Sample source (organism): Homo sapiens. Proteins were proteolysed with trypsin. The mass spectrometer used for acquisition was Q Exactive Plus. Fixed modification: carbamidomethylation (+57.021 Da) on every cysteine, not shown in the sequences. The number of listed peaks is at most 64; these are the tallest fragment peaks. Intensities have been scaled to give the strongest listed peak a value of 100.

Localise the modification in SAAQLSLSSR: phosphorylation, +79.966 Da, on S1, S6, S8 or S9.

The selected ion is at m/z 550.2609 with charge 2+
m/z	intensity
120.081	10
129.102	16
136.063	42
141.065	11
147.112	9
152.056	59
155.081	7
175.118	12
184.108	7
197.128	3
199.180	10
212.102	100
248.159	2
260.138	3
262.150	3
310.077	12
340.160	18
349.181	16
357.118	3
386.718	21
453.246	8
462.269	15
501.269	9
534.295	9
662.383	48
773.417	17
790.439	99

The site is S1, that is, S[Phospho]AAQLSLSSR. On the basis of b(3) at 310.077, y(6) at 662.383 and y(7) at 790.439, the site that fits is S1, not S6. There is a fit between y(3) at 349.181, y(6) at 662.383 and y(7) at 790.439 and S1, and none between y(3) at 349.181, y(6) at 662.383 and y(7) at 790.439 and S8. On the basis of y(3) at 349.181, y(6) at 662.383 and y(7) at 790.439, the site that fits is S1, not S9.

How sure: very high, 99%
Fragment annotation: b(2)-98 (141.065), y(1) (175.118), b(3)-98 (212.102), y(2) (262.150), b(3) (310.077), b(4)-98 (340.160), y(3) (349.181), y(7)-18^2 (386.718), b(5)-98 (453.246), y(4) (462.269), precursor-98^2 (501.269), y(6) (662.383), y(7)-17 (773.417), y(7) (790.439)